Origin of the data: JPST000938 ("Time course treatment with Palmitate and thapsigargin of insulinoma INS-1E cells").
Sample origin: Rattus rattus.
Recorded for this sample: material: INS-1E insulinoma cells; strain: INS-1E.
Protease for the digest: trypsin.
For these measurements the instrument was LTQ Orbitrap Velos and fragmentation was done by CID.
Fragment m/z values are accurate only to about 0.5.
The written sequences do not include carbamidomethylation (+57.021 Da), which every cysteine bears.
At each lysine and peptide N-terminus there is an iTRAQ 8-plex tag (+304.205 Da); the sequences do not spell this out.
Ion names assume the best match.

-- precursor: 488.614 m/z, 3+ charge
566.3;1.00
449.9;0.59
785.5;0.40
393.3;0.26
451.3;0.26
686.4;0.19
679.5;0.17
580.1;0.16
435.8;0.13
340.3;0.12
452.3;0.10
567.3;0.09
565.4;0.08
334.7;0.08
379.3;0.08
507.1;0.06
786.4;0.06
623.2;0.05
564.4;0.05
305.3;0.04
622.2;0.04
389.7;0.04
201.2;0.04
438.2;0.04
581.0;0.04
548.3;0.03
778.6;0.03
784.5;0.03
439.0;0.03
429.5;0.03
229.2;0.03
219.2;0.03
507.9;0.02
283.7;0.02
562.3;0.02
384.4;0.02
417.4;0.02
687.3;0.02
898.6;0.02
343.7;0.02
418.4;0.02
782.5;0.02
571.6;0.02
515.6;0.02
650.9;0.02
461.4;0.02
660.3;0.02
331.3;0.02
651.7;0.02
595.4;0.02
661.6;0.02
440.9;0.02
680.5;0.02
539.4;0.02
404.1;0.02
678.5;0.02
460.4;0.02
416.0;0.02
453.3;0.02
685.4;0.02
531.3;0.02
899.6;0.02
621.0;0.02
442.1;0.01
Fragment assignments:
566.3  y2
449.9  b5^2
785.5  b4
393.3  b4^2
451.3  y1
686.4  b3
679.5  y3
340.3  y3^2
567.3  y2 13C
786.4  b4 13C
389.7  y4^2
548.3  y2-H2O
778.6  y4
283.7  y2^2
687.3  b3 13C
898.6  b5
680.5  y3 13C
899.6  b5 13C
Assignment: FSM[+15.9949]VIDK
Probability: 0.99
Modified residues: oxidation on M3
Matched intensity: 67%
Bond coverage: 4 of 6
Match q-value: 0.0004
Protein match: Peroxiredoxin-5, mitochondrial (Prdx5, Q9R063)
Location: 180-186
Measured neutral mass: 1462.820 Da
Order not fixed by the main ion series: F1-M3